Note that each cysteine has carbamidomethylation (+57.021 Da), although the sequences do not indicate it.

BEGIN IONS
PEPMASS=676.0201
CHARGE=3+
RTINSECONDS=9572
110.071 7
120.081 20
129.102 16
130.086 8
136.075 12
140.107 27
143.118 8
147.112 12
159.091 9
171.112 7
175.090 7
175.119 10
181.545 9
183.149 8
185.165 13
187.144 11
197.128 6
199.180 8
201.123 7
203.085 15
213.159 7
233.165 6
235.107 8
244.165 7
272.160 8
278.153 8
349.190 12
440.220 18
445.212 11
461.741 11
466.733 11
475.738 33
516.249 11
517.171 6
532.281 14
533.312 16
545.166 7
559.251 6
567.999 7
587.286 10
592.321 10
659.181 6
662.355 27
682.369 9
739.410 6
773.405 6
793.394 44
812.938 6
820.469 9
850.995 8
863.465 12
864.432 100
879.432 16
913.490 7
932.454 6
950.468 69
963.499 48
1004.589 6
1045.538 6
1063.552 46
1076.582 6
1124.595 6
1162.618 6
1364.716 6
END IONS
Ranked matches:
1. GLGHQVATDALVAMEK(prop)AMK	very likely, 90%
Mods: propionylation on K16 | Formula: C87H148N24O27S2 | Error: -0.1 ppm | Intensity explained: 69% | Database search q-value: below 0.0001 | Protein match: RNA-splicing ligase RtcB homolog (RTCB, Q9Y3I0) | Position in protein: 264-282 | Observed mass: 2025.038 Da
Peaks accounted for: 110.071: immonium H | 129.102: y1-18 | 130.086: y1-17 | 143.118: a2 | 147.112: y1 | 171.112: b2 | 175.090: int. AM-28 | 185.165: int. LV-28 | 203.085: int. AM | 213.159: int. LV | 272.160: int. VAT | 278.153: y2 | 349.190: y3 | 440.220: b9^2 | 445.212: int. MEK(prop) | 466.733: b10-18^2 | 475.738: b10^2 | 516.249: int. AMEK(prop) | 532.281: b11^2 | 533.312: y4 | 592.321: b6 | 662.355: y5 | 793.394: y6 | 864.432: y7 | 879.432: b9 | 932.454: b10-18 | 950.468: b10 | 963.499: y8 | 1045.538: b11-18 | 1063.552: b11 | 1076.582: y9 | 1162.618: b12

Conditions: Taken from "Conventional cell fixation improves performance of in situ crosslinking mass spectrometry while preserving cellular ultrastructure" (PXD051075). The study covers Escherichia coli and Homo sapiens. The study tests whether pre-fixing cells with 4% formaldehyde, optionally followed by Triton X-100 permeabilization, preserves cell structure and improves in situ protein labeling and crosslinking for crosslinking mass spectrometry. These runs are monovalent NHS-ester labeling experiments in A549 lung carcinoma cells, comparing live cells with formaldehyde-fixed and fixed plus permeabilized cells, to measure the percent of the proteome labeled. Sample details: strain: A549; material: cells; treatment: 4% formaldehyde fixation; dose: 1 mM labeling reagent; time: 30 min labeling; medium: Ham's F-12K with 10% FBS. Protein cleavage by trypsin. MS instrument: Orbitrap Eclipse | fragmentation: HCD.